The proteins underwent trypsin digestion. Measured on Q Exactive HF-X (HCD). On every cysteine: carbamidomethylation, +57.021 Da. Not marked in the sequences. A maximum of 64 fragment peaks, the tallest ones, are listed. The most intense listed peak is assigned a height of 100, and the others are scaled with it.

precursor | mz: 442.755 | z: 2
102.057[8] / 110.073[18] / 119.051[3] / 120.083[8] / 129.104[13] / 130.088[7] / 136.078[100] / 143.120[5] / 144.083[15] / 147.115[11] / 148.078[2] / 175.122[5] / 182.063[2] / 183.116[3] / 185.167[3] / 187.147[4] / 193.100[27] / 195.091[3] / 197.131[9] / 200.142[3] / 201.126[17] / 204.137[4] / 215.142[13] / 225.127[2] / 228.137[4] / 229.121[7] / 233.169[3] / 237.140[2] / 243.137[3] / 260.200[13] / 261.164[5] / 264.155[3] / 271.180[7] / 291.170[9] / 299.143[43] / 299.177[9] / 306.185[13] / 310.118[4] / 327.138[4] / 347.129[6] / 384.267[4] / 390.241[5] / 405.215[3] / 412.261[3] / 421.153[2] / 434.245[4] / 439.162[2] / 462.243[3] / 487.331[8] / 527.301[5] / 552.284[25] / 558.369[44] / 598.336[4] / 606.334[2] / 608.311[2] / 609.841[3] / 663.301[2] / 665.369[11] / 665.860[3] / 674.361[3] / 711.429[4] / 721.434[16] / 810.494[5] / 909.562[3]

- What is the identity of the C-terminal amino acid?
  Lysine, K.

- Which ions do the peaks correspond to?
  129.104,y_1-H2O
130.088,y_1-NH3
136.078,imm Y
147.115,y_1
228.137,int GGI
260.200,y_2
299.143,a_2
299.177,int AGGI
327.138,b_2
434.245,p-NH3^2
487.331,y_5
558.369,y_6
721.434,y_7

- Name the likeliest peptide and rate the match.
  {"YYAGGILK": "very strong"}

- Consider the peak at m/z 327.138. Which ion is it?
  m/z 327.138 = b_2; the first 2 residues (YY), charge 1+.

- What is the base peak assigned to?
  The ion observed at m/z 136.078 is imm Y. It represents the immonium ion of tyrosine.

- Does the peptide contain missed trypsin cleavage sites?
  Zero.